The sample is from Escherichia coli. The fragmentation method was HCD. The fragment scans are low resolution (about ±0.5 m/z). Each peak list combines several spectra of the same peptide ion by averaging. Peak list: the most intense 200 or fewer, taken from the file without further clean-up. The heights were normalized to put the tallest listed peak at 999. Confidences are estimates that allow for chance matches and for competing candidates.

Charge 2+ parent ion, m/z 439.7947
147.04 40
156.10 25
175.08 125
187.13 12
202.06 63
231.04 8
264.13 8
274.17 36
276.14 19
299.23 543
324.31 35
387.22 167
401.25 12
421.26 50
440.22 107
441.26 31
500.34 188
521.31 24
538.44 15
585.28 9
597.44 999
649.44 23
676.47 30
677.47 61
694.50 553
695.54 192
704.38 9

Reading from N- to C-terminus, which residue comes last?
Arginine, i.e. R.

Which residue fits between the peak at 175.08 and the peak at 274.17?
The gap comes to 99.09. The residue that fits is valine (V), residue mass 99.07.

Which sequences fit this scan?
ALPPLLVR
Chance of being right: 0.99

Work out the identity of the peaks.
597.44 [y5], 694.50 [y6], 299.23 [y5(2+)], 695.54 [y6 13C], 500.34 [y4], 387.22 [y3], 175.08 [y1], 677.47 [y6-NH3], 274.17 [y2], 264.13 [b3-H2O]